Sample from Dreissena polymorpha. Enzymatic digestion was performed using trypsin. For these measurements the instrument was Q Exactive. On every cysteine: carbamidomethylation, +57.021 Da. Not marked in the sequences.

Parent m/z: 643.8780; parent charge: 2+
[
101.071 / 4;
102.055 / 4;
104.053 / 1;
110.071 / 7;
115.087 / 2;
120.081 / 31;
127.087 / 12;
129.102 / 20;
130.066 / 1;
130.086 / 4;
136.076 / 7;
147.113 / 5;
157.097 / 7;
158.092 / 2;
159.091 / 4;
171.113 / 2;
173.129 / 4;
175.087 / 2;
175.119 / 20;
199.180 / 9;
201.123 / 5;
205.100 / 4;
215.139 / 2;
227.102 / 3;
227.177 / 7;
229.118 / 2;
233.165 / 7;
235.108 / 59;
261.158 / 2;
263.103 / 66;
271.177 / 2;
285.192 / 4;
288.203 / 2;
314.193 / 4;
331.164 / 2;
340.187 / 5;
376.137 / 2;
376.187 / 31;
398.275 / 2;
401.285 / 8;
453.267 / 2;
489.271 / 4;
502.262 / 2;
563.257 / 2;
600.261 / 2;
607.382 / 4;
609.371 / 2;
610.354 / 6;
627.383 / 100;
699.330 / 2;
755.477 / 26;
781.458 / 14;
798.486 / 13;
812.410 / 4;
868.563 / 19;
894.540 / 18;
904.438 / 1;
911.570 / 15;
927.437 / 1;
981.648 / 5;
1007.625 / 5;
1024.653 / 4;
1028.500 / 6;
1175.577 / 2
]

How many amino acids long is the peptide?
10 amino acid residues.

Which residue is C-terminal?
Arginine, symbol R.

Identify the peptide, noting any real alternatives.
DFLLK[Carbamyl]PELLR
Conf.: fairly high

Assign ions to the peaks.
imm E at 102.055; imm F at 120.081; y1-NH3 at 158.092; y1 at 175.119; int(LL-CO) at 199.180; int(PE) at 227.102; int(LL) at 227.177; int(FL-CO) at 233.165; a2 at 235.108; int(FL) at 261.158; b2 at 263.103; y2-NH3 at 271.177; int(LK[Carbamyl]) at 285.192; y2 at 288.203; y5²⁺ at 314.193; int(PEL) at 340.187; b3 at 376.187; int(LLK[Carbamyl]) at 398.275; y3 at 401.285; int(PELL) at 453.267; b4 at 489.271; y5-H2O at 609.371; y5-NH3 at 610.354; y5 at 627.383; y6-NH3 at 781.458; y6 at 798.486; y7-NH3 at 894.540; y7 at 911.570; y8-NH3 at 1007.625; y8 at 1024.653

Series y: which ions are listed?
y1, y2, y3, y5, y6, y7 and y8.

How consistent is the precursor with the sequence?
By calculation the m/z is 643.8770, which means an error of +1.6 ppm.

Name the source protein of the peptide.
RNA helicase (DPMN_152144, A0A9D4J747), residues 96 to 105.

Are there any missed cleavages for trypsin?
Zero.